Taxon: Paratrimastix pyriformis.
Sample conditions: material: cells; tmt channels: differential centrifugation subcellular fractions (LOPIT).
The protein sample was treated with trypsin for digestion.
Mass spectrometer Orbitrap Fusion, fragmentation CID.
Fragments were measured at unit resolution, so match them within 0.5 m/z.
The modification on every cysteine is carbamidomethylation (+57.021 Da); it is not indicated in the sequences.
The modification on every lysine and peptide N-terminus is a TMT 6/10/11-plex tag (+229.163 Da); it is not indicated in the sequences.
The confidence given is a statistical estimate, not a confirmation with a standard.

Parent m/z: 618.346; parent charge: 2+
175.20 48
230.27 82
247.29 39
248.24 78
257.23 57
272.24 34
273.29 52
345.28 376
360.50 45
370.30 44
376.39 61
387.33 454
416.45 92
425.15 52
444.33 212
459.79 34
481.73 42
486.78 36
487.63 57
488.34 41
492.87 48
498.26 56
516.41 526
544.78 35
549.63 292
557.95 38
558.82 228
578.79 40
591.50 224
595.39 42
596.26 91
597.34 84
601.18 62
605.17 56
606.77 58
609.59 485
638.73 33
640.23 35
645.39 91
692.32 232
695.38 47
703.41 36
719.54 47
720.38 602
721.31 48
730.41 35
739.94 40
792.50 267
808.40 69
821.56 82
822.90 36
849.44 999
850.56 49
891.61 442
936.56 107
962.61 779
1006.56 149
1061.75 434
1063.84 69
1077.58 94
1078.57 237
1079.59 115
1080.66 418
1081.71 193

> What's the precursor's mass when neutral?
The m/z less the proton mass (1.00728), all multiplied by 2, is 1234.677 Da.

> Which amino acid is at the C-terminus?
R (arginine).

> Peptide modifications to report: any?
No modification to report.

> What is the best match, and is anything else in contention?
{"DVFEELVR": 0.99}

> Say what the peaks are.
| m/z | ion |
|---|---|
| 175.20 | y1+ +R |
| 387.33 | y3+ +LV |
| 516.41 | y4+ +E |
| 645.39 | y5+ +E |
| 792.50 | y6+ +F |
| 891.61 | y7+ +V |
| 345.28 | b1+ +D |
| 444.33 | b2+ +V |
| 591.50 | b3+ +F |
| 720.38 | b4+ +E |
| 849.44 | b5+ +E |
| 962.61 | b6+ +L |
| 1061.75 | b7+ +V |
| 257.23 | y2-NH3+ |
| 370.30 | y3-NH3+ |
| 416.45 | a2+ |
| 609.59 | precursor-H2O++ |
| 721.31 | b4+ 13C |
| 850.56 | b5+ 13C |

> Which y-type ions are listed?
y1, y3, y4, y5, y6 and y7.

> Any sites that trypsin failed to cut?
The peptide contains none.

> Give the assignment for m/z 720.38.
The annotation at m/z 720.38 is b4+, which stands for the first 4 residues (DVFE), charge 1+.